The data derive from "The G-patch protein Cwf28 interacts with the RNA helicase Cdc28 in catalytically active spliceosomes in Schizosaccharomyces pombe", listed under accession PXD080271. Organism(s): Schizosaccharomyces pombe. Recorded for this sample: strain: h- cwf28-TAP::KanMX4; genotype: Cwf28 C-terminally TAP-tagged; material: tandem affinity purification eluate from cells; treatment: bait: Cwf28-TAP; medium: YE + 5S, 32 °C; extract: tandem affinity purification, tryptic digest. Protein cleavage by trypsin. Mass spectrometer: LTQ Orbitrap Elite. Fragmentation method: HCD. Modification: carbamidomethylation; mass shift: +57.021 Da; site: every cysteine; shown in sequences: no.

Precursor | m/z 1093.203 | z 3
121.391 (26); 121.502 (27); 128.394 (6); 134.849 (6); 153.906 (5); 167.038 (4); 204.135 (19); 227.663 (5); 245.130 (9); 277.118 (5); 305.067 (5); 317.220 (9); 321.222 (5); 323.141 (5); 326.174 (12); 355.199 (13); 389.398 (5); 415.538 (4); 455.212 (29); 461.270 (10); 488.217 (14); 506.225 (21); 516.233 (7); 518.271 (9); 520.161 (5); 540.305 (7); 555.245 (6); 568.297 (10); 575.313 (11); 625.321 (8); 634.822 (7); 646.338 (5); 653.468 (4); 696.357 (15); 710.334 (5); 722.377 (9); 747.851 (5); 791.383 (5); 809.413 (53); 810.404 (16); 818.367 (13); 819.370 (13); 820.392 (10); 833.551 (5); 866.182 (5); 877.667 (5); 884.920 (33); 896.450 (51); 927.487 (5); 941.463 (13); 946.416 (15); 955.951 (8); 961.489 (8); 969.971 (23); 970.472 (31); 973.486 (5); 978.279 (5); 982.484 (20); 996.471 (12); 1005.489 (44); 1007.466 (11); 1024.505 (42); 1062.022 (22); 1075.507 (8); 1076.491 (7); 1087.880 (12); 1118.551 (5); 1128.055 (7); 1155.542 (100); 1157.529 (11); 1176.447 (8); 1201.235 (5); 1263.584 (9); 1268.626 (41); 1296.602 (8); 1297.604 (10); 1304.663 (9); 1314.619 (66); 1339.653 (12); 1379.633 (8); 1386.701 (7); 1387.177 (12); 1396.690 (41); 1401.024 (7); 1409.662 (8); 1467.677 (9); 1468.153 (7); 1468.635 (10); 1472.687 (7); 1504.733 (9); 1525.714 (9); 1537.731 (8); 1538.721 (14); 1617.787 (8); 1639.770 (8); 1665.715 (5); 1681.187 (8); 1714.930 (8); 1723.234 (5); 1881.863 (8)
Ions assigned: y2 +GK 204.135, y3 +L 317.220, y5 +GS 461.270, y6 +N 575.313, y7 +F 722.377, y8 +S 809.413, y9 +S 896.450, y10 +Q 1024.505, y11 +M 1155.542, y12 +I 1268.626, y12 2+ 634.822, y13 +A 1339.653, y14 +G 1396.690, y19 2+ 982.484, y26 2+ 1386.701, b2 +EF 277.118, b5 +GAT 506.225, b12 1314.619, b15 +PLD 1639.770, b15 2+ 820.392, b16 2+ +E 884.920, b17 2+ +L 941.463, b18 2+ +G 969.971, b19 2+ +A 1005.489, b20 2+ +I 1062.022, b29 2+ 1537.731, y10-NH3 1007.466, y19-H2O 2+ 973.486, b5-H2O 488.217, b12-H2O 1296.602, b12-NH3 1297.604, b19-H2O 2+ 996.471, b21-H2O 2+ 1118.551, b28-NH3 2+ 1472.687, internal-IM 245.130, internal-PEK 355.199, internal-PEEV 455.212, internal-PLDEL 568.297, internal-PLDELG 625.321, internal-PEKPEE 710.334, b18 2+ isotope 970.472
Candidate peptides:
1. EFGATPEKPEEVPLDELGAIMQSSFNGSLGK (confidence 99%)
Modifications: none
Molecular formula: C144H225N35O50S
Monoisotopic mass: 3276.5860 Da
Share of listed intensity explained: 64%
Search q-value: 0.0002
Protein match: Fatty acid synthase subunit alpha (fas2, Q10289)
Residues the ladder does not order: E1-F2, G3-T5, P6-V12, P13-D15, G27-S28, G30-K31